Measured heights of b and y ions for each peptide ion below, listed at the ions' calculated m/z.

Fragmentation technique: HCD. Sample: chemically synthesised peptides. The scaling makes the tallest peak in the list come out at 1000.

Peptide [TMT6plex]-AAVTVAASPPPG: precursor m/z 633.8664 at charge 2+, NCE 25
[173.092,60] (y2), [270.145,240] (y3), [367.198,1000] (y4),
[372.244,20] (b2), [454.230,60] (y5), [471.313,30] (b3),
[572.361,20] (b4), [671.429,70] (b5), [742.466,60] (b6),
[813.503,170] (b7), [900.535,630] (b8), [997.588,20] (b9)

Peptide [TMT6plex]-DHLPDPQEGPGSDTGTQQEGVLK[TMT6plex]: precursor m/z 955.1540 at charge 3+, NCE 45
[241.632,20] (b2(2+)), [298.174,30] (b3(2+)), [345.197,680] (b1),
[376.276,370] (y1), [404.214,120] (b5(2+)), [452.740,10] (b6(2+)),
[482.256,1000] (b2), [489.360,280] (y2), [516.769,10] (b7(2+)),
[566.332,10] (y8(2+)), [588.428,40] (y3), [595.340,410] (b3),
[645.450,140] (y4), [692.393,10] (b4), [774.492,50] (y5),
[807.420,200] (b5), [902.551,20] (y6)

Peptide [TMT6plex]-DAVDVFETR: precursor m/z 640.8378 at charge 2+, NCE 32
[175.119,430] (y1), [276.167,660] (y2), [345.197,210] (b1),
[405.209,20] (y3), [416.234,100] (b2), [515.303,110] (b3),
[552.278,40] (y4), [630.330,1000] (b4), [651.346,630] (y5),
[729.398,420] (b5), [766.373,80] (y6), [865.441,70] (y7),
[876.466,280] (b6), [936.479,220] (y8), [1005.509,440] (b7),
[1106.557,90] (b8)

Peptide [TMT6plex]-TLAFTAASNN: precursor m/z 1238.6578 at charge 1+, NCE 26
[331.218,110] (b1), [405.173,30] (y4), [444.302,270] (b2),
[515.339,550] (b3), [577.258,20] (y6), [662.407,670] (b4),
[724.326,30] (y7), [763.455,690] (b5), [834.492,830] (b6),
[905.529,1000] (b7), [908.447,20] (y9), [992.561,400] (b8),
[1106.604,220] (b9)

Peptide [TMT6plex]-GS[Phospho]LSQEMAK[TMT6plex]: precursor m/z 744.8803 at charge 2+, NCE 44
[287.192,630] (b1), [376.276,1000] (y1), [447.313,530] (y2),
[454.190,50] (b2), [578.353,380] (y3), [707.396,170] (y4),
[835.455,50] (y5), [922.487,120] (y6)

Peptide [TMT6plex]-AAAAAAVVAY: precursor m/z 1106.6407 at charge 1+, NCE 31
[301.207,120] (b1), [372.244,200] (b2), [443.282,290] (b3),
[514.319,470] (b4), [585.356,660] (b5), [656.393,1000] (b6),
[755.461,640] (b7), [854.530,240] (b8), [925.567,70] (b9)

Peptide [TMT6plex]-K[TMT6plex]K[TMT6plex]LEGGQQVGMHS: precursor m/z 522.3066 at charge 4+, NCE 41
[106.050,60] (y1), [243.109,530] (y2), [294.218,50] (b1(2+)),
[315.567,30] (b2(3+)), [353.262,30] (b3(3+)), [374.149,40] (y3),
[396.276,150] (b4(3+)), [415.283,80] (b5(3+)), [431.171,90] (y4),
[434.290,190] (b6(3+)), [472.847,30] (b2(2+)), [476.976,740] (b7(3+)),
[519.662,1000] (b8(3+)), [529.389,50] (b3(2+)), [530.239,30] (y5),
[552.685,70] (b9(3+)), [571.692,110] (b10(3+)), [587.428,30] (b1),
[593.910,120] (b4(2+)), [615.373,40] (b11(3+)), [622.421,90] (b5(2+)),
[650.931,190] (b6(2+)), [714.961,640] (b7(2+)), [778.990,590] (b8(2+)),
[828.524,60] (b9(2+)), [857.035,130] (b10(2+))

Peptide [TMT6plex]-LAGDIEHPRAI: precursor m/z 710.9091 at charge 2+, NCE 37
[343.254,610] (b1), [359.240,60] (y3), [414.291,230] (b2),
[456.293,520] (y4), [471.313,90] (b3), [483.266,140] (b7(2+)),
[586.340,1000] (b4), [593.352,700] (y5), [609.843,280] (b9(2+)),
[645.362,90] (b10(2+)), [699.424,170] (b5), [722.394,100] (y6),
[828.466,850] (b6), [835.478,710] (y7), [965.525,370] (b7),
[1007.527,170] (y9), [1078.564,490] (y10)

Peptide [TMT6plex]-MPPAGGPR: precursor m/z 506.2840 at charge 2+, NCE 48
[175.119,310] (y1), [229.130,20] (y5(2+)), [272.172,150] (y2),
[277.656,90] (y6(2+)), [326.182,70] (y7(2+)), [329.193,80] (y3),
[361.211,1000] (b1), [386.215,170] (y4), [457.252,190] (y5),
[458.263,240] (b2), [554.305,420] (y6), [555.316,110] (b3),
[626.353,70] (b4), [651.357,750] (y7), [683.375,60] (b5),
[740.396,50] (b6)

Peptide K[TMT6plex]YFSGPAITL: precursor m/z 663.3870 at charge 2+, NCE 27
[132.102,10] (y1), [233.150,310] (y2), [346.234,50] (y3),
[406.729,30] (b5(2+)), [455.255,240] (b6(2+)), [490.774,1000] (b7(2+)),
[514.324,60] (y5), [521.328,100] (b2), [547.316,490] (b8(2+)),
[571.345,40] (y6), [597.840,420] (b9(2+)), [658.377,20] (y7),
[668.397,190] (b3), [755.429,160] (b4), [812.450,240] (b5),
[980.540,350] (b7), [1093.624,220] (b8)

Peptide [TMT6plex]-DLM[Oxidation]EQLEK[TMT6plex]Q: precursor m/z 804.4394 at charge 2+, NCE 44
[147.076,30] (y1), [345.197,1000] (b1), [458.281,270] (b2),
[504.334,170] (y2), [633.377,70] (y3), [746.461,50] (y4),
[874.520,20] (y5), [1003.562,20] (y6)

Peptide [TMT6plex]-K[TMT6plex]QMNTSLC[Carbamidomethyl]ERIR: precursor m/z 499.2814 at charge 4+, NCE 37
[175.119,1000] (y1), [222.656,280] (y3(2+)), [287.177,90] (y4(2+)),
[288.203,180] (y2), [294.218,180] (b1(2+)), [358.247,280] (b2(2+)),
[367.192,50] (y5(2+)), [423.767,270] (b3(2+)), [467.250,90] (y7(2+)),
[480.789,510] (b4(2+)), [531.312,530] (b5(2+)), [569.641,290] (b10(3+)),
[574.829,670] (b6(2+)), [607.336,390] (b11(3+)), [631.371,160] (b7(2+)),
[640.316,130] (y10(2+)), [704.345,150] (y11(2+)), [711.386,110] (b8(2+)),
[733.377,100] (y5), [775.907,120] (b9(2+))

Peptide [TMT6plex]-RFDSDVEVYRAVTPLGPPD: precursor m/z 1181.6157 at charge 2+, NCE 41
[231.098,820] (y2), [328.150,1000] (y3), [385.172,210] (y4),
[386.271,350] (b1), [533.340,60] (b2), [595.309,180] (y6),
[648.367,660] (b3), [670.838,80] (b9(2+)), [735.399,100] (b4),
[748.888,160] (b10(2+)), [850.426,520] (b5), [1018.044,60] (b16(2+)),
[1078.537,210] (b7), [1284.695,60] (y12), [1512.806,160] (y14),
[1714.865,100] (y16)

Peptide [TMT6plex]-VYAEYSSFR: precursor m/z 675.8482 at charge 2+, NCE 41
[175.119,830] (y1), [322.187,150] (y2), [329.239,690] (b1),
[409.219,130] (y3), [492.302,490] (b2), [496.251,110] (y4),
[563.339,500] (b3), [659.315,340] (y5), [692.382,1000] (b4),
[788.357,70] (y6), [855.445,220] (b5), [859.394,130] (y7),
[942.477,120] (b6), [1022.458,280] (y8), [1029.509,40] (b7)